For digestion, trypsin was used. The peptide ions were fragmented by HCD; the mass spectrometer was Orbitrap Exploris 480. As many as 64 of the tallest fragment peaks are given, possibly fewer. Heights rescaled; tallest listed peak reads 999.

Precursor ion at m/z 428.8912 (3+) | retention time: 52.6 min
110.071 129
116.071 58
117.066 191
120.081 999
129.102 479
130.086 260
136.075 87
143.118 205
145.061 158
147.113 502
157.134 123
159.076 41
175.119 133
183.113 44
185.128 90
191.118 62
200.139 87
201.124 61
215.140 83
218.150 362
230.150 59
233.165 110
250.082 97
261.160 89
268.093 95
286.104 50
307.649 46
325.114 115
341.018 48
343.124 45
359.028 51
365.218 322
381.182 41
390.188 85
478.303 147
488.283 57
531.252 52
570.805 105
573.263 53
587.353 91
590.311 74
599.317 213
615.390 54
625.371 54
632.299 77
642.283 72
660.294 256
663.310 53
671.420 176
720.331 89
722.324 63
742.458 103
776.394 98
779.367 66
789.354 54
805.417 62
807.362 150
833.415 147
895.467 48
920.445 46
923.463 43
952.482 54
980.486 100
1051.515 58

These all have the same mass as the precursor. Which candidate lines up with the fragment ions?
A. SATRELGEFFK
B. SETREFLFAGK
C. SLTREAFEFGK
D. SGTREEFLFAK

D: SGTREEFLFAK.

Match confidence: 99%
What each peak is: 120.08 = immonium F, 147.11 = y1, 129.10 = y1-H2O, 218.15 = y2, 365.22 = y3, 130.09 = y1-NH3, 660.29 = b6, 599.32 = y10++, 117.07 = a2, 145.06 = b2, 807.36 = b7, 478.30 = y4, 233.17 = int(FL-CO), 570.81 = y9++, 261.16 = int(FL), 200.14 = y2-H2O, 632.30 = a6, 590.31 = y10-H2O++, 642.28 = b6-H2O, 779.37 = a7, 201.12 = y2-NH3, 625.37 = y5, 789.35 = b7-H2O, 531.25 = b5, 920.45 = b8, 183.11 = y3++, 159.08 = int(GT)